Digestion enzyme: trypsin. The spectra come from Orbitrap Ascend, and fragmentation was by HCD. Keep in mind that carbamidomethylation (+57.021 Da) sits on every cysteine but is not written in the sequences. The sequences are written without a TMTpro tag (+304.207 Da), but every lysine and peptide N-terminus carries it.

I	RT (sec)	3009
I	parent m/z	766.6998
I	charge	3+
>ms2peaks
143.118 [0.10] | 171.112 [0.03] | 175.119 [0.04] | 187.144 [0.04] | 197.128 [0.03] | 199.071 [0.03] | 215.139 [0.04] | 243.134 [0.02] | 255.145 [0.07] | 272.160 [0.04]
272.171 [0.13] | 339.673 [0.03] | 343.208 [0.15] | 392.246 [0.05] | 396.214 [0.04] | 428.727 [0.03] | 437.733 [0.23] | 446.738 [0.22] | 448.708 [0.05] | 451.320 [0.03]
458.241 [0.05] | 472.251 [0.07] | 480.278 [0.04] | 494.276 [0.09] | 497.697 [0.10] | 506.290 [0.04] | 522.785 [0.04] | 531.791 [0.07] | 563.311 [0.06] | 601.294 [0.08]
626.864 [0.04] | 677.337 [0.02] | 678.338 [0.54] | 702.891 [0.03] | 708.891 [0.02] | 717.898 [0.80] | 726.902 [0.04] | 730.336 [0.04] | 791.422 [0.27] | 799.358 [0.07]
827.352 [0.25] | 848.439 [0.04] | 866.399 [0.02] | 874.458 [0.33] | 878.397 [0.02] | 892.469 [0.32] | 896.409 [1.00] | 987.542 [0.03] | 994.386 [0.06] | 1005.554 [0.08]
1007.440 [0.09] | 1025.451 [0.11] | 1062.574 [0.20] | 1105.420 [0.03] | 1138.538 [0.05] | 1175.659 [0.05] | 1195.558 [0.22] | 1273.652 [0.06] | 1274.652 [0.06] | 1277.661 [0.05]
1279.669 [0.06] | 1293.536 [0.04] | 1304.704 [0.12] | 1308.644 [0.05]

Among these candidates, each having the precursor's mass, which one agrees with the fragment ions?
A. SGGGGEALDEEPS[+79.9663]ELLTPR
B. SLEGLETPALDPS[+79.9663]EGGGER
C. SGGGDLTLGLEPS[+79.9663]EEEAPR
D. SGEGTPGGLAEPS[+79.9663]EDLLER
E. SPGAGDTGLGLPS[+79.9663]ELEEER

It is C, SGGGDLTLGLEPS[+79.9663]EEEAPR. A count of matched b and y ions gives 5 for A, 2 for B, 19 for C, 2 for D and 2 for E.

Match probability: 0.99
Annotation:
175.12 y1+
272.17 y2+
343.21 y3+
472.25 y4+
601.29 y5+
730.34 y6+
994.39 y8+
497.70 y8++
1293.54 y11+
392.25 b1+
506.29 b3+
563.31 b4+
678.34 b5+
791.42 b6+
892.47 b7+
1005.55 b8+
1062.57 b9+
1175.66 b10+
1304.70 b11+
255.15 y2-NH3+
799.36 y7-H3PO4+
896.41 y8-H3PO4+
448.71 y8-H3PO4++
1025.45 y9-H3PO4+
1105.42 y9-H2O+
1138.54 y10-H3PO4+
1195.56 y11-H3PO4+
1308.64 y12-H3PO4+
874.46 b7-H2O+
987.54 b8-H2O+
143.12 LG-CO internal
171.11 LG internal
187.14 LT-CO internal
197.13 LT-H2O internal
215.14 LT internal
243.13 LE internal
272.16 TLG internal